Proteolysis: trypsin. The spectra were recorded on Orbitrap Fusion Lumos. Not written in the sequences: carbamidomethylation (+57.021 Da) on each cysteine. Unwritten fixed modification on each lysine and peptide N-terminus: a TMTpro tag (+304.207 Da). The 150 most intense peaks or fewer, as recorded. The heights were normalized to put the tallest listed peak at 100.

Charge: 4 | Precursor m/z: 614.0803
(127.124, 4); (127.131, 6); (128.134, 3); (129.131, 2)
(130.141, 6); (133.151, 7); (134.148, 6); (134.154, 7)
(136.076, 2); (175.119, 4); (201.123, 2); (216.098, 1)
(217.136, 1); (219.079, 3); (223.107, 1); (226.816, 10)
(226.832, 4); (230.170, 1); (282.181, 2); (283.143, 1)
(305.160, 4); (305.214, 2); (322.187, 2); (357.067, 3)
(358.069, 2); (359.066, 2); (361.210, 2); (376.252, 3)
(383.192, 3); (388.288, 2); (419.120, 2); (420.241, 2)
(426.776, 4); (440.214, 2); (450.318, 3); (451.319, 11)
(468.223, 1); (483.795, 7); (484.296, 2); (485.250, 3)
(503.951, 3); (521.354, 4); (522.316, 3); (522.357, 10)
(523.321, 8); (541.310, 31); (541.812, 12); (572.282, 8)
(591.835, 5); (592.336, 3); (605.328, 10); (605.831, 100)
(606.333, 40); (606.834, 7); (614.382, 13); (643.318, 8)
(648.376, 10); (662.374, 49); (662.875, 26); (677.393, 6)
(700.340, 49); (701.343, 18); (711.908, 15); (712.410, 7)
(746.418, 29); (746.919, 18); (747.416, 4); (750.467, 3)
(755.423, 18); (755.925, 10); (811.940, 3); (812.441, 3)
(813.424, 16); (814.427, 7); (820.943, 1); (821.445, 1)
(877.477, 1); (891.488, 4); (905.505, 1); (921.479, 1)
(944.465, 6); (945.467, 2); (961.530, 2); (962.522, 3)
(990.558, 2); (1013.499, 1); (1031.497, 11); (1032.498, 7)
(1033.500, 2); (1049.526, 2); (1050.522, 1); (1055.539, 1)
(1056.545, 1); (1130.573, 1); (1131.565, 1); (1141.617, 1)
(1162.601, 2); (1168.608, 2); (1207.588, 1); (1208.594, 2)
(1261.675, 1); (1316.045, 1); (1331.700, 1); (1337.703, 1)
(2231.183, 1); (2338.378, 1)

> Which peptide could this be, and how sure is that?
DKNDEIVSMLGASYFR - 99%

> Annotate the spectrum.
175.119 y_1 | 322.187 y_2 | 485.250 y_3 | 572.282 y_4 | 643.318 y_5 | 700.340 y_6 | 813.424 y_7 | 944.465 y_8 | 1031.497 y_9 | 1130.573 y_10 | 420.241 b_1 | 426.776 b_2²⁺ | 483.795 b_3²⁺ | 541.310 b_4²⁺ | 605.831 b_5²⁺ | 662.374 b_6²⁺ | 711.908 b_7²⁺ | 755.423 b_8²⁺ | 820.943 b_9²⁺ | 877.477 b_10²⁺ | 305.160 y_2-NH3 | 468.223 y_3-NH3 | 746.418 b_8-H2O²⁺ | 811.940 b_9-H2O²⁺ | 216.098 internal GAS | 219.079 internal SM | 136.076 imm Y | 305.214 tag ion | 127.124 reporter ion | 127.131 reporter ion | 128.134 reporter ion | 129.131 reporter ion | 130.141 reporter ion | 133.151 reporter ion | 134.148 reporter ion | 134.154 reporter ion | 484.296 b_3²⁺ 13C | 541.812 b_4²⁺ 13C | 606.333 b_5²⁺ 13C | 606.834 b_5²⁺ 13C2 | 662.875 b_6²⁺ 13C | 701.343 y_6 13C | 712.410 b_7²⁺ 13C | 746.919 b_8-H2O²⁺ 13C | 747.416 b_8-H2O²⁺ 13C2 | 755.925 b_8²⁺ 13C | 812.441 b_9-H2O²⁺ 13C | 814.427 y_7 13C | 821.445 b_9²⁺ 13C | 945.467 y_8 13C | 1032.498 y_9 13C | 1033.500 y_9 13C2

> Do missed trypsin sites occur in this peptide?
1 (after K2).